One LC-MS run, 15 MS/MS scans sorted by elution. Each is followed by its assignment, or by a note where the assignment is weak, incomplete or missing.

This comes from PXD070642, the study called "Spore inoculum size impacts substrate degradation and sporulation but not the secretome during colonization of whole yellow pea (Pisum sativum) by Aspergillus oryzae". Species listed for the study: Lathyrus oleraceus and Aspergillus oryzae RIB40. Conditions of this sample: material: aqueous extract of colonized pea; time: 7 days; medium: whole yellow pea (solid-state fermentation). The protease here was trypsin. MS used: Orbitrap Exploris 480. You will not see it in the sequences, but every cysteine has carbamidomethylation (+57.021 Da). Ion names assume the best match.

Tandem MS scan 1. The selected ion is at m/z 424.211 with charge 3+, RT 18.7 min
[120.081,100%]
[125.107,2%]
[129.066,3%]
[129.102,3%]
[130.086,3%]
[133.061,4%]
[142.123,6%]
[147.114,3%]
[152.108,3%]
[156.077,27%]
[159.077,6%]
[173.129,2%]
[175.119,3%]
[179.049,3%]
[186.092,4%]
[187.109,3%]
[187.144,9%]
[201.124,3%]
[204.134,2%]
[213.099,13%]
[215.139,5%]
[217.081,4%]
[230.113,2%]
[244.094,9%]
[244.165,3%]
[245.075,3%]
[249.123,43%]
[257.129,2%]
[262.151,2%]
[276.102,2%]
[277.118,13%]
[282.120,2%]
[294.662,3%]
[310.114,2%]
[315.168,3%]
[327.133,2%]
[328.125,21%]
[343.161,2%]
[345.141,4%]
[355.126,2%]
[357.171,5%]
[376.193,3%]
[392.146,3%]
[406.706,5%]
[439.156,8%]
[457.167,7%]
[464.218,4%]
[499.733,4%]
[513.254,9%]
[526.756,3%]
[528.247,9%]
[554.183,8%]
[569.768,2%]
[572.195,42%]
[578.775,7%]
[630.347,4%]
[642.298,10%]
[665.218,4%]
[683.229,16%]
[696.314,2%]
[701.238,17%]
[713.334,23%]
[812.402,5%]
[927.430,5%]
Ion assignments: 175.12: y1; 262.15: y2; 376.19: y3; 513.25: y4; 257.13: y4(2+); 642.30: y5; 713.33: y6; 357.17: y6(2+); 812.40: y7; 406.71: y7(2+); 927.43: y8; 464.22: y8(2+); 499.73: y9(2+); 528.25: y10(2+); 578.78: y11(2+); 215.14: b2; 696.31: y6-NH3; 569.77: y11-H2O(2+); 187.14: a2; 244.17: a3; 230.11: TGA internal; 244.09: GAD internal; 343.16: GADV internal; 345.14: TGAD internal
Matches:
- LTGADVAEHNSR at M+1 (prob. 99%)
PTMs: none
Precursor neutral mass: 1269.611 Da (M+1 peak)

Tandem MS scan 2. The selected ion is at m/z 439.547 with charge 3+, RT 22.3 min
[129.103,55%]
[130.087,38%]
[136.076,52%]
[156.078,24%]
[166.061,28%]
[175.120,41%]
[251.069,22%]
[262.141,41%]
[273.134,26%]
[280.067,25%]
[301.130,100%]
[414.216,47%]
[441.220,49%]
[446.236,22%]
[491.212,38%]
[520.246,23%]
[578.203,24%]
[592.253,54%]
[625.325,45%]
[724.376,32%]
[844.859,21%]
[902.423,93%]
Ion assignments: 262.14: y2; 491.21: y4; 592.25: y5; 902.42: y8; 520.25: y9(2+); 414.22: b3; 724.38: b6; 129.10: y1-H2O; 130.09: y1-NH3; 273.13: YH-CO internal; 301.13: YH internal; 136.08: Imm-Y
Matches:
- IYHPNVTNDDK at M+1 (prob. 99%)
PTMs: none
Precursor neutral mass: 1315.619 Da (M+1 peak)

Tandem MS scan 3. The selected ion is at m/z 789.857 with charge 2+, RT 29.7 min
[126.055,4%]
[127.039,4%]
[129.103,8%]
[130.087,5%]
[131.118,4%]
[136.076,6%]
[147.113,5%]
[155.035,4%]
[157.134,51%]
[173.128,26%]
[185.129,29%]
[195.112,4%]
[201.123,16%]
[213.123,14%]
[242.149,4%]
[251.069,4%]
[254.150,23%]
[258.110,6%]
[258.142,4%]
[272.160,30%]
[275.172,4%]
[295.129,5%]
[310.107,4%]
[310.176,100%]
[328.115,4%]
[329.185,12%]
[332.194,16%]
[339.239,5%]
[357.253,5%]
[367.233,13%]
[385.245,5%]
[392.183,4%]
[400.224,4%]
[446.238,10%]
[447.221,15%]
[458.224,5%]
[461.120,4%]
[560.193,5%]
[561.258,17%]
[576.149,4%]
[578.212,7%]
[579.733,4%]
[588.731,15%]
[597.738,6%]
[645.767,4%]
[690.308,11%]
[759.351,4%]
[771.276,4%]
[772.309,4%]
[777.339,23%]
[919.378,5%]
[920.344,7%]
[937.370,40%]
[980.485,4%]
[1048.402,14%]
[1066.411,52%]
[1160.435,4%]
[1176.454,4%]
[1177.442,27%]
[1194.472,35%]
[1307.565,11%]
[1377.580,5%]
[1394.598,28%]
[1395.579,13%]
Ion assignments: 147.11: y1; 275.17: y2; 332.19: y3; 447.22: y4; 561.26: y5; 690.31: y6; 777.34: y7; 937.37: y8; 1066.41: y9; 1194.47: y10; 597.74: y10(2+); 1307.57: y11; 1394.60: y12; 185.13: b2; 272.16: b3; 385.25: b4; 129.10: y1-H2O; 130.09: y1-NH3; 258.14: y2-NH3; 920.34: y8-NH3; 1048.40: y9-H2O; 1176.45: y10-H2O; 1177.44: y10-NH3; 588.73: y10-H2O(2+); 645.77: y11-NH3(2+); 254.15: b3-H2O; 367.23: b4-H2O; 157.13: a2; 357.25: a4; 173.13: IS-CO internal; 201.12: IS internal; 242.15: LQ internal; 258.11: QE internal; 329.19: SLQ internal; 458.22: SLQE internal
Matches:
- AISLQECSENN(+0.98)GQK (prob. 90%)
- AISLQECSEN(+0.98)NGQK (prob. 10%)
PTMs: deamidation on N11
Precursor neutral mass: 1577.699 Da

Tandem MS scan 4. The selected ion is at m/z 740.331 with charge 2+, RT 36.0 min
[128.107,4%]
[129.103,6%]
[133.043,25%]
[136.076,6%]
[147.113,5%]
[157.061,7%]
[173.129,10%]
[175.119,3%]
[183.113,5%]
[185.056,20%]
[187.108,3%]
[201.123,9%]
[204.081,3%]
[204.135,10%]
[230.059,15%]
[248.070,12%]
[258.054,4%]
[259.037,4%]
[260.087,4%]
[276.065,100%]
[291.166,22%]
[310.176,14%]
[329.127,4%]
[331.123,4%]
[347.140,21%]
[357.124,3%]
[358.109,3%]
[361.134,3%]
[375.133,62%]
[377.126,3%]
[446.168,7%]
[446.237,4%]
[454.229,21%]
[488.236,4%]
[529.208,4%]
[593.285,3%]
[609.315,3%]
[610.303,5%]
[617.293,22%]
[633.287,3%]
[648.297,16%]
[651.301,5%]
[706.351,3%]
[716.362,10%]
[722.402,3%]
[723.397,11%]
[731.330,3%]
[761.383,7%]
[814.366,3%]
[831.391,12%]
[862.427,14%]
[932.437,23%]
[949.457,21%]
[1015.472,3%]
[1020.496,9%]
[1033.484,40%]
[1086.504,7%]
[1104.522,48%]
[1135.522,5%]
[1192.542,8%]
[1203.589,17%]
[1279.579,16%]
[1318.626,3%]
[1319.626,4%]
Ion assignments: 147.11: y1; 204.14: y2; 291.17: y3; 454.23: y4; 617.29: y5; 716.36: y6; 831.39: y7; 932.44: y8; 1033.48: y9; 1104.52: y10; 1203.59: y11; 1318.63: y12; 276.07: b2; 375.13: b3; 446.17: b4; 129.10: y1-H2O; 187.11: y2-NH3; 814.37: y7-NH3; 1015.47: y9-H2O; 1086.50: y10-H2O; 651.30: y12-NH3(2+); 258.05: b2-H2O; 357.12: b3-H2O; 529.21: b5-H2O; 133.04: a1; 248.07: a2; 347.14: a3; 136.08: Imm-Y; 1319.63: y12 iso1
Matches:
- CDVATTDVYYSGK at M+1 (prob. 99%)
PTMs: only the fixed ones
Precursor neutral mass: 1478.647 Da (M+1 peak)

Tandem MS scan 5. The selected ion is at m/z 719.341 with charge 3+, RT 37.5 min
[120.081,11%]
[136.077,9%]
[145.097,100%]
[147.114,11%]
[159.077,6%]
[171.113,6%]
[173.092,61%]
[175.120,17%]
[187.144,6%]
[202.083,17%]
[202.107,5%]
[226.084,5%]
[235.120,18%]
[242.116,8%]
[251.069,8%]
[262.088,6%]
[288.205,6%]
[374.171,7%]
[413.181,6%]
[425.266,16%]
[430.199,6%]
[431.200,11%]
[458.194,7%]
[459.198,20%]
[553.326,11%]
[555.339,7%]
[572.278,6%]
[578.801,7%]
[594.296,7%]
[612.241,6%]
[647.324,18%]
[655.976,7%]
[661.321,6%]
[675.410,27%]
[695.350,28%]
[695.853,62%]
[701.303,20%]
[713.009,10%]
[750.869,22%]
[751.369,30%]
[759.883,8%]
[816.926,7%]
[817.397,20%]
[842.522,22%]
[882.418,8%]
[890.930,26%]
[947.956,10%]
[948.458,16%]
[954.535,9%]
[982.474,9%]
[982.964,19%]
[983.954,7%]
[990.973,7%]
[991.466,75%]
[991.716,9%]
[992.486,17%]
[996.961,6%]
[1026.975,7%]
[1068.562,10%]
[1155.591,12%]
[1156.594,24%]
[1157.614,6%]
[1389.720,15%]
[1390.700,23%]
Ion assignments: 175.12: y1; 288.21: y2; 425.27: y3; 553.33: y4; 1068.56: y9; 1155.59: y10; 1389.72: y12; 695.35: y12(2+); 759.88: y13(2+); 817.40: y14(2+); 890.93: y15(2+); 947.96: y16(2+); 991.47: y17(2+); 1026.98: y18(2+); 173.09: b2; 374.17: b4; 750.87: y13-H2O(2+); 751.37: y13-NH3(2+); 882.42: y15-NH3(2+); 982.47: y17-H2O(2+); 982.96: y17-NH3(2+); 242.12: b3-H2O; 145.10: a2; 713.01: parent-NH3(3+); 159.08: AS internal; 202.08: SN internal; 235.12: PH internal; 120.08: Imm-F; 695.85: y12(2+) iso1; 948.46: y16(2+) iso1; 1156.59: y10 iso1
Matches:
- TASNFDQ(+0.98)PHSDESALQHLR at M+2 (prob. 85%)
PTMs: deamidation on Q7
Precursor neutral mass: 2155.001 Da (M+2 peak)

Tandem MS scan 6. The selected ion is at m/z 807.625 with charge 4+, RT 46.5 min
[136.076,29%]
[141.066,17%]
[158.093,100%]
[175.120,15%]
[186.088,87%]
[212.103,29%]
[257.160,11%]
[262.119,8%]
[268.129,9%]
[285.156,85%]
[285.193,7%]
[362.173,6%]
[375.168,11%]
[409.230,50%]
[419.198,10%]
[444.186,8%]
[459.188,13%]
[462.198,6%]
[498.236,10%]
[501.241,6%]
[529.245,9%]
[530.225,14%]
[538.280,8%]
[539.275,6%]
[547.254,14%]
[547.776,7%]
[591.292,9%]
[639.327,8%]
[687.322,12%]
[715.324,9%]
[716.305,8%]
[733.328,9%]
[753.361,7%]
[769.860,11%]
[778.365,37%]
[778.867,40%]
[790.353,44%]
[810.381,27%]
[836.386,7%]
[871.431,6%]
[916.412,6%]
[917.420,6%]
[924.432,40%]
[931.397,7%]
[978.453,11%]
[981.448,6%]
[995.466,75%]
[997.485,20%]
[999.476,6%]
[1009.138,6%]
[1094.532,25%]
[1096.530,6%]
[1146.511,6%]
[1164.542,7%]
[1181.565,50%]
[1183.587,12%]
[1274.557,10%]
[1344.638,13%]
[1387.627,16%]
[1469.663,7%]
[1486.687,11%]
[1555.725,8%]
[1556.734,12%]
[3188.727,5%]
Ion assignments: 175.12: y1; 409.23: y3; 538.28: y4; 639.33: y5; 753.36: y6; 810.38: y7; 924.43: y8; 995.47: y9; 498.24: y9(2+); 1094.53: y10; 547.78: y10(2+); 1181.57: y11; 591.29: y11(2+); 1344.64: y12; 1555.73: y14; 778.37: y14(2+); 981.45: y26(3+); 186.09: b2; 285.16: b3; 1556.73: b14; 778.87: b14(2+); 836.39: b15(2+); 978.45: y9-NH3; 1164.54: y11-NH3; 268.13: b3-NH3; 769.86: b14-H2O(2+); 158.09: a2; 257.16: a3; 212.10: PN internal; 375.17: PNY internal; 462.20: PNYS internal; 136.08: Imm-Y
Matches:
- NAVLELTHNYGTENDPNYSVANGNTEPHR at M+1 (prob. 99%)
PTMs: none
Precursor neutral mass: 3226.471 Da (M+1 peak)

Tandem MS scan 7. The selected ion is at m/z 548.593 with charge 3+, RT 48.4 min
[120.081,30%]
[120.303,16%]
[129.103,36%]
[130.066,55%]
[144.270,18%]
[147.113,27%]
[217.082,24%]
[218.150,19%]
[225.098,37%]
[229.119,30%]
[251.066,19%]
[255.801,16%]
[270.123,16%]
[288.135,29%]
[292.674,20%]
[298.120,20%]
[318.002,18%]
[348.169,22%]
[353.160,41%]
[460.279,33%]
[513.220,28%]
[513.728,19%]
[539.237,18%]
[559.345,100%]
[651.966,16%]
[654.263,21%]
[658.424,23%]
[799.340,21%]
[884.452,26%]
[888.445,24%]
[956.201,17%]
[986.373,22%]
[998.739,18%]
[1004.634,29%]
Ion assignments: 147.11: y1; 218.15: y2; 460.28: y4; 559.35: y5; 225.10: b2; 353.16: b3; 539.24: b4; 270.12: b4(2+); 654.26: b5; 129.10: y1-H2O
Matches:
- SHQWDTDDVVEIAK at M+1 (prob. 99%)
PTMs: none
Precursor neutral mass: 1642.757 Da (M+1 peak)

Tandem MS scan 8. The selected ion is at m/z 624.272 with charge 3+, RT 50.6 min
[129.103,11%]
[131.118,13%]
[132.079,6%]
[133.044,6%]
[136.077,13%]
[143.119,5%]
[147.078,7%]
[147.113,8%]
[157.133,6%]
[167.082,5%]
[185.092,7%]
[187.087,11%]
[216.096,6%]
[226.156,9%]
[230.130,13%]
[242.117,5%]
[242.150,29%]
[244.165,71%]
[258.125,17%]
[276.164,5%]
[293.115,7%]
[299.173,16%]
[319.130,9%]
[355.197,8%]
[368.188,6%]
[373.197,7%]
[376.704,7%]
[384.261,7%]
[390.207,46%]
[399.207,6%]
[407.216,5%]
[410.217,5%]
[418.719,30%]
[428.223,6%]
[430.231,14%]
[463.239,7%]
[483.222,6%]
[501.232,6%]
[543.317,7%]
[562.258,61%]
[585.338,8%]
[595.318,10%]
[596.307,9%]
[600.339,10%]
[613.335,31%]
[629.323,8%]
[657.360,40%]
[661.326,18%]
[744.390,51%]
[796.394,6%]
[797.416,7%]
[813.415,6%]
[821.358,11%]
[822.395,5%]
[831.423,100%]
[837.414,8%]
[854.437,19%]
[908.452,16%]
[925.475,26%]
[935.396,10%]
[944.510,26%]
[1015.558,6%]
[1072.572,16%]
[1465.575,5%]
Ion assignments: 276.16: y2; 390.21: y3; 562.26: y5; 661.33: y6; 821.36: y7; 935.40: y8; 258.13: b2; 230.13: a2; 133.04: Imm-C(cam); 136.08: Imm-Y
Matches:
- AWYEN(+0.98)GITNCVGDNTR (prob. 90%)
PTMs: deamidation on N5
Precursor neutral mass: 1869.794 Da

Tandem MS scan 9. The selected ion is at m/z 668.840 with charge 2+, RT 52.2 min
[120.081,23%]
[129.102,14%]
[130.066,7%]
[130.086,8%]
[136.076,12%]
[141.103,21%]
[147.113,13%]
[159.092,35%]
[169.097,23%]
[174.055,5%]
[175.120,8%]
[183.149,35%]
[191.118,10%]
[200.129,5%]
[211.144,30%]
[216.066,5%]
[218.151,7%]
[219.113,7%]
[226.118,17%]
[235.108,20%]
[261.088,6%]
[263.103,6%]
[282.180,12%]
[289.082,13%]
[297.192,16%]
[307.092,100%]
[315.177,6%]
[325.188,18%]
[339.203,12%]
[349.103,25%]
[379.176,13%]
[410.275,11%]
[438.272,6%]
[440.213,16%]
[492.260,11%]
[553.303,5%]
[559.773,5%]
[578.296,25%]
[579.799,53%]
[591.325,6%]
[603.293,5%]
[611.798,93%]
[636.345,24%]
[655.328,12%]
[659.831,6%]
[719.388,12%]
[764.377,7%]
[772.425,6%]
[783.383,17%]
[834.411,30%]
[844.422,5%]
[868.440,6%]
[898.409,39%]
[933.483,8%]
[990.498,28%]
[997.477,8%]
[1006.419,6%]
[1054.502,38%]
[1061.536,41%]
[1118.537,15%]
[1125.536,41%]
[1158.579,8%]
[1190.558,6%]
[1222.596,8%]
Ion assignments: 175.12: y1; 379.18: y3; 492.26: y4; 655.33: y5; 783.38: y6; 898.41: y7; 997.48: y8; 1054.50: y9; 1125.54: y10; 1222.60: y11; 611.80: y11(2+); 211.14: b2; 282.18: b3; 339.20: b4; 438.27: b5; 553.30: b6; 844.42: b8; 315.18: y3-CH4SO; 591.33: y5-CH4SO; 719.39: y6-CH4SO; 834.41: y7-CH4SO; 933.48: y8-CH4SO; 990.50: y9-CH4SO; 1061.54: y10-CH4SO; 579.80: y11-CH4SO(2+); 183.15: a2; 410.28: a5; 636.35: parent-CH4SO(2+); 659.83: parent-NH3(2+); 226.12: PAG internal; 325.19: PAGV internal; 440.21: PAGVD internal; 136.08: Imm-Y
Matches:
- LPAGVDQYLGM(+15.99)R at M+1 (prob. 99%)
PTMs: oxidation on M11
Precursor neutral mass: 1335.665 Da (M+1 peak)

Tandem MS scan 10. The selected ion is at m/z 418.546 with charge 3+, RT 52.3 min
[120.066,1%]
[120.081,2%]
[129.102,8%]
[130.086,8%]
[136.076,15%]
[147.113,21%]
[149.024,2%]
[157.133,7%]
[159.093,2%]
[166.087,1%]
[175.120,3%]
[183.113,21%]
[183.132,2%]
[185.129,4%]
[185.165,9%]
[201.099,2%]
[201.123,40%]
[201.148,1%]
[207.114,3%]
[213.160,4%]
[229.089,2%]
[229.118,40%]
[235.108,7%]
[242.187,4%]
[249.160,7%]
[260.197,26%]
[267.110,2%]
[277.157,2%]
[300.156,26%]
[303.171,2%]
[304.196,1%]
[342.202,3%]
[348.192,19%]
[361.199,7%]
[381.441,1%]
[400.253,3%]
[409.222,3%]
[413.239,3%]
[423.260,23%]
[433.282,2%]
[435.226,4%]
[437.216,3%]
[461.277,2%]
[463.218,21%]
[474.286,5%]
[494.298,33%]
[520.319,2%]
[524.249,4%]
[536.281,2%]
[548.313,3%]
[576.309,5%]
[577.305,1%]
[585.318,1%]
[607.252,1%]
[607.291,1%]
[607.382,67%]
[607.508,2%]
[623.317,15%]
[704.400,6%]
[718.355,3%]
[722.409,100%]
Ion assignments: 175.12: y1; 361.20: y2; 474.29: y3; 718.36: y5; 267.11: b2; 437.22: b4; 536.28: b5; 585.32: y4-H2O; 409.22: a4; 159.09: Imm-W
Matches:
- HELGVDEIWR (prob. 75%)
Precursor neutral mass: 1252.616 Da

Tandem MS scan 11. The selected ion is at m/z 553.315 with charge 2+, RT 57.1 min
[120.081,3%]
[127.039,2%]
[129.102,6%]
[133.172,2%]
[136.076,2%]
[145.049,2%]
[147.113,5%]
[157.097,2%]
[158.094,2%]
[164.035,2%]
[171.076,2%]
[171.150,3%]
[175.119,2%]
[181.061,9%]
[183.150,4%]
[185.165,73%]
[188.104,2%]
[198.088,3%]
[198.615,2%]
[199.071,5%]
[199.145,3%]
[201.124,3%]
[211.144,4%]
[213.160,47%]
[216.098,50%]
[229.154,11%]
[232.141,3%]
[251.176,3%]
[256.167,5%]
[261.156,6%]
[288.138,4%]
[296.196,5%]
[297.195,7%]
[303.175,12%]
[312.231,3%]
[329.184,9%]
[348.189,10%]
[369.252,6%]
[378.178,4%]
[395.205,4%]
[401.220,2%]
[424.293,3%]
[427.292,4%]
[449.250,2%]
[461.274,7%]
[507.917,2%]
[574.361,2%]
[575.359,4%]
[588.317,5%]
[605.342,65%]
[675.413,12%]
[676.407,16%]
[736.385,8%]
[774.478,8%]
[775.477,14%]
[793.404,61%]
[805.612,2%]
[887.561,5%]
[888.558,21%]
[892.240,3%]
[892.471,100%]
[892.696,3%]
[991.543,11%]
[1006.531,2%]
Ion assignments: 175.12: y1; 232.14: y2; 395.21: y3; 605.34: y5; 303.18: y5(2+); 736.39: y6; 793.40: y7; 892.47: y8; 991.54: y9; 213.16: b2; 312.23: b3; 369.25: b4; 158.09: y1-NH3; 378.18: y3-NH3; 588.32: y5-NH3; 185.17: a2; 129.10: VG-CO internal; 157.10: VG internal; 171.15: VV-CO internal; 183.15: PI-CO internal; 199.15: VV internal; 211.14: PI internal; 256.17: VVG internal; 288.14: VGM internal; 136.08: Imm-Y
Matches:
- IVVGMPIYGR at M+1 (prob. 99%)
PTMs: none
Precursor neutral mass: 1104.615 Da (M+1 peak)

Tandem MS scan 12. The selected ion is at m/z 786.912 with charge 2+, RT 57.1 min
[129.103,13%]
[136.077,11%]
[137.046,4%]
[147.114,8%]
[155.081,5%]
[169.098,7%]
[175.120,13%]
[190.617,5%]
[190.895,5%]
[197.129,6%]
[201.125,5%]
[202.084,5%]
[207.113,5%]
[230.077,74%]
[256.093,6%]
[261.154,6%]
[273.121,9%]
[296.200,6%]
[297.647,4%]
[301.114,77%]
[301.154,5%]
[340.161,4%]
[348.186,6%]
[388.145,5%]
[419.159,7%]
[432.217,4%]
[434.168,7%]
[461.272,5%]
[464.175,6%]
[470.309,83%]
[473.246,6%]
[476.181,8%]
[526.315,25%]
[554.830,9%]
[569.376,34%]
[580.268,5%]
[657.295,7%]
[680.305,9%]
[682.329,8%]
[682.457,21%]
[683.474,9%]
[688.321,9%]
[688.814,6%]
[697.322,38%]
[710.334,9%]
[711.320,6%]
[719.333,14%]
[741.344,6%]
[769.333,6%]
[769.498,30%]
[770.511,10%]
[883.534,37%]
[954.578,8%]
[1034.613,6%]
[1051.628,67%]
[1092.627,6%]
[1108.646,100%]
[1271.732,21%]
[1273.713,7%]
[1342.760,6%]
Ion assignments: 175.12: y1; 470.31: y4; 569.38: y5; 682.46: y6; 769.50: y7; 883.53: y8; 954.58: y9; 1051.63: y10; 526.32: y10(2+); 1108.65: y11; 554.83: y11(2+); 1271.73: y12; 1342.76: y13; 230.08: b2; 301.11: b3; 464.18: b4; 1034.61: y10-NH3; 202.08: a2; 273.12: a3; 155.08: GP internal; 169.10: PA internal; 197.13: VP internal; 201.13: SI internal; 296.20: VPV internal; 340.16: GPAN internal; 136.08: Imm-Y
Matches:
- DNAYGPANSIVPVVR at M+1 (prob. 99%)
PTMs: none
Precursor neutral mass: 1571.809 Da (M+1 peak)

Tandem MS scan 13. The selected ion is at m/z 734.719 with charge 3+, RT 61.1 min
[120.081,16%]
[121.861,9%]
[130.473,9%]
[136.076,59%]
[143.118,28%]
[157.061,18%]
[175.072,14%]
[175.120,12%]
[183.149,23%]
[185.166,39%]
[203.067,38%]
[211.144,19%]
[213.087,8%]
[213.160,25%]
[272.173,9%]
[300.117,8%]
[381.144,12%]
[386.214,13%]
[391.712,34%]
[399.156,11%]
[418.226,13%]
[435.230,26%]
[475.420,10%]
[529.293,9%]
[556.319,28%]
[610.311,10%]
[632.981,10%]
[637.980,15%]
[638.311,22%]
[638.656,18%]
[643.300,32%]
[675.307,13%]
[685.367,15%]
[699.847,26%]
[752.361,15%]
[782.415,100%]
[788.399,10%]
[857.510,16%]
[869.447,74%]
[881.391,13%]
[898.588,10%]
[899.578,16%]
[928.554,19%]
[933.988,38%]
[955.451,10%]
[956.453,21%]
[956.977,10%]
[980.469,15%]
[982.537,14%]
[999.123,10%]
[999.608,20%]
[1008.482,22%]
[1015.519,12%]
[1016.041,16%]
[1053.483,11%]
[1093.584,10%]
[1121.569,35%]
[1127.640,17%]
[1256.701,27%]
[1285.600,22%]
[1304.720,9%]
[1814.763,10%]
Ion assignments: 175.12: y1; 556.32: y5; 685.37: y6; 782.42: y7; 391.71: y7(2+); 869.45: y8; 435.23: y8(2+); 982.54: y9; 933.99: y16(2+); 1015.52: y17(2+); 1008.48: b8; 1121.57: b9; 956.98: b17(2+); 143.12: a2; 183.15: LP-CO internal; 211.14: LP internal; 675.31: PYREE internal; 788.40: PYREEL internal; 136.08: Imm-Y
Matches:
- GIYPYREELPISPEGNPLR at M+2 (prob. 99%)
PTMs: none
Precursor neutral mass: 2201.135 Da (M+2 peak)

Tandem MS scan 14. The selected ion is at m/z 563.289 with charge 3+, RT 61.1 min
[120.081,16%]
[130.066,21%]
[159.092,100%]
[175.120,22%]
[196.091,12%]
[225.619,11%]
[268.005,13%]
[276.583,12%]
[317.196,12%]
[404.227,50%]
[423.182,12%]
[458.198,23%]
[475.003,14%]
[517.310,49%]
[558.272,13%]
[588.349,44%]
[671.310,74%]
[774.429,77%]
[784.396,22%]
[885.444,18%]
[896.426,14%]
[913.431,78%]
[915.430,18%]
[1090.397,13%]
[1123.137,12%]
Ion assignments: 175.12: y1; 317.20: y3; 404.23: y4; 517.31: y5; 588.35: y6; 774.43: y7; 458.20: b4; 671.31: b6; 784.40: b7; 913.43: b8; 885.44: a8; 159.09: Imm-W
Matches:
- REDGVNLEWAISAAR at M+1 (prob. 99%)
PTMs: none
Precursor neutral mass: 1686.845 Da (M+1 peak)

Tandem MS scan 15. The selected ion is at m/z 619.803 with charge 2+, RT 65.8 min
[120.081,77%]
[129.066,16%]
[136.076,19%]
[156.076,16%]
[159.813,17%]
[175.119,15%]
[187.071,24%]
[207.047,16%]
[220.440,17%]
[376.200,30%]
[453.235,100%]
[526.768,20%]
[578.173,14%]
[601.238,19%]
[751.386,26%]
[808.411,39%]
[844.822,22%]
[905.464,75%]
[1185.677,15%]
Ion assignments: 175.12: y1; 751.39: y6; 376.20: y6(2+); 808.41: y7; 905.46: y8; 453.24: y8(2+); 526.77: y9(2+); 187.07: b2; 120.08: Imm-F
Matches:
- GEFPGPNFFAR (prob. 99%)
PTMs: none
Precursor neutral mass: 1237.591 Da